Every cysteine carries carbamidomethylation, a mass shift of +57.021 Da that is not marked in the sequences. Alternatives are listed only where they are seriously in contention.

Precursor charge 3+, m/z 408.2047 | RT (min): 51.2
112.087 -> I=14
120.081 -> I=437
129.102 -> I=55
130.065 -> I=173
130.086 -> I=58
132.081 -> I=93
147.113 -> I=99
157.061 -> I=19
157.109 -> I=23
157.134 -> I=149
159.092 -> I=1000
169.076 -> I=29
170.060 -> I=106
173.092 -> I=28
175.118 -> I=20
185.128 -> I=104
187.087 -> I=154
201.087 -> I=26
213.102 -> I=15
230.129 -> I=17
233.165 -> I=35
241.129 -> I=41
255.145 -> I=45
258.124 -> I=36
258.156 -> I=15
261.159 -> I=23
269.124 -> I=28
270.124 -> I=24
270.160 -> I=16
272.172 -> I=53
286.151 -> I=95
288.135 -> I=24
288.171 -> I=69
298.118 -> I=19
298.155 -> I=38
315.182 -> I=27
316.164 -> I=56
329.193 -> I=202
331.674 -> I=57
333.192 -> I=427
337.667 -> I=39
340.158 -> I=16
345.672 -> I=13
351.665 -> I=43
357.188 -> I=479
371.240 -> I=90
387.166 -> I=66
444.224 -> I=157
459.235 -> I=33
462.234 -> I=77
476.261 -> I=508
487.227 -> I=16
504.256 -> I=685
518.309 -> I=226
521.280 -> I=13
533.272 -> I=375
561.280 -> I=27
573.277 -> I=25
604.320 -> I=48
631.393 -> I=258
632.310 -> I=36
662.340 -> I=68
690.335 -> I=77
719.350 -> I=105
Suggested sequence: REAFWAEWK
Conf.: 0.99
Alternatives: nothing close
Precursor error: -0.7 ppm
Cleavages seen: 7 of 8
From protein: Telethonin (TCAP, O15273)
Position in protein: 18-26
Measured neutral mass: 1221.592 Da
Order taken from the database: R1-E2
Fragment ions:
112.087 -> I=14 [R-NH3 immonium]
120.081 -> I=437 [F immonium]
129.102 -> I=55 [y(1)-H2O]
130.065 -> I=173 [?]
130.086 -> I=58 [y(1)-NH3]
132.081 -> I=93 [?]
147.113 -> I=99 [y(1)]
157.061 -> I=19 [?]
157.109 -> I=23 [?]
157.134 -> I=149 [?]
159.092 -> I=1000 [W immonium]
169.076 -> I=29 [?]
170.060 -> I=106 [?]
173.092 -> I=28 [internal EA-CO]
175.118 -> I=20 [?]
185.128 -> I=104 [?]
187.087 -> I=154 [?]
201.087 -> I=26 [internal EA]
213.102 -> I=15 [?]
230.129 -> I=17 [internal WA-CO]
233.165 -> I=35 [?]
241.129 -> I=41 [?]
255.145 -> I=45 [?]
258.124 -> I=36 [internal WA]
258.156 -> I=15 [a(2)]
261.159 -> I=23 [?]
269.124 -> I=28 [b(2)-NH3]
270.124 -> I=24 [?]
270.160 -> I=16 [?]
272.172 -> I=53 [?]
286.151 -> I=95 [b(2)]
288.135 -> I=24 [?]
288.171 -> I=69 [?]
298.118 -> I=19 [?]
298.155 -> I=38 [?]
315.182 -> I=27 [y(2)-H2O]
316.164 -> I=56 [y(2)-NH3]
329.193 -> I=202 [a(3)]
331.674 -> I=57 [?]
333.192 -> I=427 [y(2)]
337.667 -> I=39 [?]
340.158 -> I=16 [b(3)-NH3]
345.672 -> I=13 [b(5)++]
351.665 -> I=43 [y(5)-NH3++]
357.188 -> I=479 [b(3)]
371.240 -> I=90 [?]
387.166 -> I=66 [internal WAE]
444.224 -> I=157 [y(3)-H2O]
459.235 -> I=33 [?]
462.234 -> I=77 [y(3)]
476.261 -> I=508 [a(4)]
487.227 -> I=16 [b(4)-NH3]
504.256 -> I=685 [b(4)]
518.309 -> I=226 [?]
521.280 -> I=13 [?]
533.272 -> I=375 [y(4)]
561.280 -> I=27 [?]
573.277 -> I=25 [?]
604.320 -> I=48 [?]
631.393 -> I=258 [?]
632.310 -> I=36 [?]
662.340 -> I=68 [a(5)]
690.335 -> I=77 [b(5)]
719.350 -> I=105 [y(5)]

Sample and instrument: The sample comes from Homo sapiens. Protease for the digest: trypsin. Precursors were fragmented using HCD.